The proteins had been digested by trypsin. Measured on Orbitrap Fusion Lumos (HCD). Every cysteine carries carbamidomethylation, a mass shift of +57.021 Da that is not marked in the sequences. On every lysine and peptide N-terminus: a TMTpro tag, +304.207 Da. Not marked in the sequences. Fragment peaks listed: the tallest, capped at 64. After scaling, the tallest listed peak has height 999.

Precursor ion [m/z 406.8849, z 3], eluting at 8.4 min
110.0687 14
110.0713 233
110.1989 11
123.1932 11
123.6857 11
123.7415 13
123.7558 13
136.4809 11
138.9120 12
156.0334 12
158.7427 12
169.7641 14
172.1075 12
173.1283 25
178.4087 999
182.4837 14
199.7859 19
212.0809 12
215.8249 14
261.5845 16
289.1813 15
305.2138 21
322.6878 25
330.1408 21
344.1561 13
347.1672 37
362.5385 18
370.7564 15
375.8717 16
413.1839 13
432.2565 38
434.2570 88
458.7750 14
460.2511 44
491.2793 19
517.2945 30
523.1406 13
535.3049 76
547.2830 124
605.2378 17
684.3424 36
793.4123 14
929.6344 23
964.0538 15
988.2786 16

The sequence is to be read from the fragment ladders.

The precursor is at m/z 406.8849, its charge is 3+, and its neutral mass is 1217.633 Da.

y series, C-terminal end first, starting from the mass of water plus a proton (19.018):
y ion 347.1672: +328.1494 = an unresolved gap
y ion 460.2511: +113.0839 = L/I
y ion 547.2830: +87.0319 = S
y ion 684.3424: +137.0594 = H
Gap from the last y ion to MH+: 534.30 = a gap, perhaps E + T, or M + V, after taking off the terminal +304.21

b fragments, read from the N-terminus, starting with one proton (1.007):
b1 434.2570: +433.2497 = E with the terminal +304.21
b2 535.3049: +101.0479 = T

Putting the steps together: ETHSL<328.1494>. This is not a full sequence. L is written for L/I.

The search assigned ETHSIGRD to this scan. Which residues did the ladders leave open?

GRD accounts for the 328.1494 gap (calc. 328.150).
Total: 1217.633 Da calculated, 1217.633 Da from the precursor.

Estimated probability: 99%
Fragment assignments:
- 347.17: y3
- 460.25: y4
- 547.28: y5
- 684.34: y6
- 434.26: b1
- 535.30: b2
- 330.14: y3-NH3
- 517.29: b2-H2O
- 110.07: imm H
- 305.21: whole tag